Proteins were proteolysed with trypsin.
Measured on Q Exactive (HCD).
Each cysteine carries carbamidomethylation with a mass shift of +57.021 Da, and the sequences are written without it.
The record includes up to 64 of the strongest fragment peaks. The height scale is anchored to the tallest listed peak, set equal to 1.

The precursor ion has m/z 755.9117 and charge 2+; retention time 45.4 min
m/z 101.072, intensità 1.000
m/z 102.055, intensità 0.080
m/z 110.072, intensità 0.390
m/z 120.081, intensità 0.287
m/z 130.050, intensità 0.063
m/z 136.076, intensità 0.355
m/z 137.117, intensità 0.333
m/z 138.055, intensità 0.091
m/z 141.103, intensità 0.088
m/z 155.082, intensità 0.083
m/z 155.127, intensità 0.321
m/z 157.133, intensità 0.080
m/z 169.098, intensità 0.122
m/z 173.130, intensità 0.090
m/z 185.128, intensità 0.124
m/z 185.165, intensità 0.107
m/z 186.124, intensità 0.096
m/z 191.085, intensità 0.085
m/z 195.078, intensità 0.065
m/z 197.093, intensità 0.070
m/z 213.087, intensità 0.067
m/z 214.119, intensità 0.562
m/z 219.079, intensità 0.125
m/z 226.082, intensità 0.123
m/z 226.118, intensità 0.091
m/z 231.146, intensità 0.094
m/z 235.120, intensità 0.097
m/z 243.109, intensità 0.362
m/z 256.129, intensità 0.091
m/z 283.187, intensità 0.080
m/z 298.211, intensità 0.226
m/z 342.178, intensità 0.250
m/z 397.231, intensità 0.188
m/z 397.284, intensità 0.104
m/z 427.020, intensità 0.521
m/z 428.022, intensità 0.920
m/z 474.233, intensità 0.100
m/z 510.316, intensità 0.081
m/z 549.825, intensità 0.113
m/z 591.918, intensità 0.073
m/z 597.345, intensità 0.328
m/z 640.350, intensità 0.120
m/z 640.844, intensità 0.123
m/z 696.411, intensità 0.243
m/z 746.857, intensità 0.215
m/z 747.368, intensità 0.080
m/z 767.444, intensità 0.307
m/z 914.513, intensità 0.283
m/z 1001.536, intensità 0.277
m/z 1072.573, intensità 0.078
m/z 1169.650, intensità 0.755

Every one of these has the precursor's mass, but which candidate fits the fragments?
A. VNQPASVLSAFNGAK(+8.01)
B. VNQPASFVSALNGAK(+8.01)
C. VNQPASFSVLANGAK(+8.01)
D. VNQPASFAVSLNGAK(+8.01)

The peptide is VNQPASFAVSLNGAK(+8.01) (D).

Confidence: almost certain, 99%
Annotation:
155.13	y1
283.19	y3
397.23	y4
510.32	y5
597.35	y6
696.41	y7
767.44	y8
914.51	y9
1001.54	y10
1072.57	y11
1169.65	y12
214.12	b2
342.18	b3
137.12	y1-H2O
640.35	y13-H2O++
640.84	y13-NH3++
197.09	b2-NH3
186.12	a2
141.10	internal PA-CO
169.10	internal PA
226.12	internal QP
243.11	internal NQ
256.13	internal PAS
474.23	internal PASFA
101.07	imm. Q
120.08	imm. F